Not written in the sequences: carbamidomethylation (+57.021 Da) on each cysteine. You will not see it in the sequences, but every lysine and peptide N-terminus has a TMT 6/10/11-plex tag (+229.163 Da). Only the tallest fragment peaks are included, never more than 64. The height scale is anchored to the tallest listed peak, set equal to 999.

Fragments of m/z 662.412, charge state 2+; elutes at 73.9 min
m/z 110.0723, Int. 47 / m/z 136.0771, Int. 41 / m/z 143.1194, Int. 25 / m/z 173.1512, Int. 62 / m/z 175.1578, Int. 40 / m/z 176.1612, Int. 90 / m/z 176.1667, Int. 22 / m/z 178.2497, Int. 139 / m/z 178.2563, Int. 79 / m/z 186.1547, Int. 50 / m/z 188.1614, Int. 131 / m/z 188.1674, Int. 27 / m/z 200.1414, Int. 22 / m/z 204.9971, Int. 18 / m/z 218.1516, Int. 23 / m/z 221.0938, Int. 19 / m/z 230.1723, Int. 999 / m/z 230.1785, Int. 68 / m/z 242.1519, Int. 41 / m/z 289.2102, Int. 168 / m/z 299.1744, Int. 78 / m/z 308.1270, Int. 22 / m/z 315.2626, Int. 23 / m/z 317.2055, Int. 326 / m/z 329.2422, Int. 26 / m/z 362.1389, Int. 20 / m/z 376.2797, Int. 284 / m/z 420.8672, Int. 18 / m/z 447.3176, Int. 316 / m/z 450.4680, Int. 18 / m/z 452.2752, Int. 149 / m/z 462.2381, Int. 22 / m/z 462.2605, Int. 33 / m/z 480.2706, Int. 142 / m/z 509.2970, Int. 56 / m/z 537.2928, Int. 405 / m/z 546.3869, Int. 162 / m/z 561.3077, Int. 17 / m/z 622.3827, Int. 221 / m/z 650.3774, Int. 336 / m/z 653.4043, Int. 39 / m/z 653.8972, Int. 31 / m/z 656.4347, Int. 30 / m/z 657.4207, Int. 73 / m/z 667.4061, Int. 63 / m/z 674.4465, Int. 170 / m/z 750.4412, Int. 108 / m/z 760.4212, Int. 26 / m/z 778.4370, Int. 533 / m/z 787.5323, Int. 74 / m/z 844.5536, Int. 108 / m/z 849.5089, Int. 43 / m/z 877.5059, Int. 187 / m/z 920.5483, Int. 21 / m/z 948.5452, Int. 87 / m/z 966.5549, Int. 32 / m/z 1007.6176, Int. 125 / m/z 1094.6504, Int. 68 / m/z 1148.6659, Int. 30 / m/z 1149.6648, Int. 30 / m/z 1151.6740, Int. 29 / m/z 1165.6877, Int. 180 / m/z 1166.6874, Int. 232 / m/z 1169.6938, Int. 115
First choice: SYGIQVAK
Estimated confidence: 99%
Alternatives: n/a
Calculated monoisotopic mass: 1322.7964 Da
Matched intensity: 76%
Bond coverage: 7 of 7
Peak identities: cleaved tag = 230.17; b5 = 778.44; b3 = 537.29; b4 = 650.38; b1 = 317.21; y2 = 447.32; y1 = 376.28; a4 = 622.38; b6 = 877.51; y4 = 674.45; a1 = 289.21; y3 = 546.39; a2 = 452.28; b2 = 480.27; y7 = 1007.62; a5 = 750.44; y6 = 844.55; b7 = 948.55; int GIQ = 299.17; y5 = 787.53; y4-NH3 = 657.42; a3 = 509.30; a6 = 849.51; int IQ = 242.15; immonium Y = 136.08; prec-H2O²⁺ = 653.40; b2-H2O = 462.26; prec-NH3²⁺ = 653.90; y4-H2O = 656.43; b5-H2O = 760.42; int YGIQ = 462.24; a7 = 920.55; int YG = 221.09

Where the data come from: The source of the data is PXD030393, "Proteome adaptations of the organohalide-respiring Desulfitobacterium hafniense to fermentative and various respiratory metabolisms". Organism(s): Desulfitobacterium hafniense DCB-2. Recorded for this sample: strain: DCB-2; material: cells; extract: OFF-Gel peptide fraction; fraction: 12. Protease for the digest: trypsin. Instrument = Orbitrap Fusion Lumos; fragmentation = HCD.